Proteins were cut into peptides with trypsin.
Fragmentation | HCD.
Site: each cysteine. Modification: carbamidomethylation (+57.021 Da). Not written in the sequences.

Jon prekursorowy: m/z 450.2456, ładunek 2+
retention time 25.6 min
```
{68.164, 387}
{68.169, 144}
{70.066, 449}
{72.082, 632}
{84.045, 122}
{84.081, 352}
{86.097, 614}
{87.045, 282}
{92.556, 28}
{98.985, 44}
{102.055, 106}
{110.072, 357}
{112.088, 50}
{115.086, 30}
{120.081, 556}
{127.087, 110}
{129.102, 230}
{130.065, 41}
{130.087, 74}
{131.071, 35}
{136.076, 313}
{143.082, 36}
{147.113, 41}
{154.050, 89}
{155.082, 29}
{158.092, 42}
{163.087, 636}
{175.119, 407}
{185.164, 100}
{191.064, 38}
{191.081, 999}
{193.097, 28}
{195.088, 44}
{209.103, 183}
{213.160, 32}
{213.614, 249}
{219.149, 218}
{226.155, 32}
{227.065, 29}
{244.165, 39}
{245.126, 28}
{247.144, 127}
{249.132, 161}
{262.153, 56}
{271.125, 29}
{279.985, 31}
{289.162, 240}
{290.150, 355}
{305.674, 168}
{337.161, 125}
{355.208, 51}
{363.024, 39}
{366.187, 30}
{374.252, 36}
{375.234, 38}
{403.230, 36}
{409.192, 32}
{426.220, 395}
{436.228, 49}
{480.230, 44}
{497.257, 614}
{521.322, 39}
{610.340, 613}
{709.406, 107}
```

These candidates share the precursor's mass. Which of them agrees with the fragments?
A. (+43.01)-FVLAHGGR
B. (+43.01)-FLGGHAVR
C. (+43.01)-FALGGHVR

Option A.

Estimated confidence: very high, 99%
Explained peaks: 191.081 [b1], 163.087 [a1], 72.082 [imm. V], 497.257 [y5], 86.097 [imm. L/I], 610.340 [y6], 120.081 [imm. F], 175.119 [y1], 426.220 [y4], 110.072 [imm. H], 290.150 [b2], 213.614 [y4++], 289.162 [y3], 209.103 [internal AH], 305.674 [y6++], 249.132 [y5++], 709.406 [y7], 185.164 [internal VL-CO], 262.153 [a2], 355.208 [y7++], 112.088 [imm. R-NH3], 480.230 [y5-NH3], 195.088 [internal HG], 158.092 [y1-NH3], 403.230 [b3], 409.192 [y4-NH3], 213.160 [internal VL]